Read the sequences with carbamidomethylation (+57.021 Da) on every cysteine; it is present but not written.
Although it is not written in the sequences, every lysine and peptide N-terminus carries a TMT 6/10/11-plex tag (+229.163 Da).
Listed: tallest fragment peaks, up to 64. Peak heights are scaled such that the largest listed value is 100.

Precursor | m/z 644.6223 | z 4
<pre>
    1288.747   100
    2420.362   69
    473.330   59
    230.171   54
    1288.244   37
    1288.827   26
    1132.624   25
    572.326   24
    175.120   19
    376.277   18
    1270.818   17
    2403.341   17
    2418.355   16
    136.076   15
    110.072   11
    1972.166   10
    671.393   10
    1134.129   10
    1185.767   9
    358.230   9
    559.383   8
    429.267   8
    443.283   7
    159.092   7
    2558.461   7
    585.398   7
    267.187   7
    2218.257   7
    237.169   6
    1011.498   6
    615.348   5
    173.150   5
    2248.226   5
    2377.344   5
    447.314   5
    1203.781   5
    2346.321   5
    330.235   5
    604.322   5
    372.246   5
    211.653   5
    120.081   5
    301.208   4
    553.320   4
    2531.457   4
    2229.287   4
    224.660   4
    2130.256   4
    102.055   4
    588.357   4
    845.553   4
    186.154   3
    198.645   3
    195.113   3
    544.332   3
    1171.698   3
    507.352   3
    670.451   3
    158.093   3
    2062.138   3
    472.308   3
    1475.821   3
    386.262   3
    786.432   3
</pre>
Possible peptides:
1. QAWQKADINTKWAATR | fairly high
Monoisotopic mass: 2574.4639 Da; Error: -1.5 ppm; Intensity explained: 37%; Bond coverage: 8 of 15; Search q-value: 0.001; Protein: Large ribosomal subunit protein eL14 (RPL14, P50914); Taxon: Homo sapiens; Residues whose order the peaks leave open: Q4-K5, D7-K11, W12-A13, A14-T15
Fragment assignments: 1288.75 is p++ iso1, 230.17 is intact tag, 1288.24 is p++, 175.12 is y1+, 1972.17 is b11+, 358.23 is b1+, 429.27 is b2+, 159.09 is imm(W), 2218.26 is y15+, 615.35 is b3+, 330.24 is a1+, 604.32 is y5+, 2229.29 is b13+, 1171.70 is b6+, 158.09 is y1-NH3+, 1475.82 is y11+

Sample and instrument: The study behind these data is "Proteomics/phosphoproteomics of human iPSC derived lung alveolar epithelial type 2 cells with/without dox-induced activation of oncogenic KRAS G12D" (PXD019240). Source organism: Homo sapiens. Recorded for this sample: strain: iPSC line with NKX2-1 GFP and SFTPC tdTomato reporters; material: iPSC-derived alveolar epithelial type 2 cells; genotype: doxycycline-inducible KRAS G12D in AAVS1; extract: whole proteome; tmt mix: doxycycline vs vehicle. Digestion enzyme: trypsin. Source instrument: Q Exactive HF-X. Where isotope peaks gave a fragment's charge, it was converted to its singly charged m/z.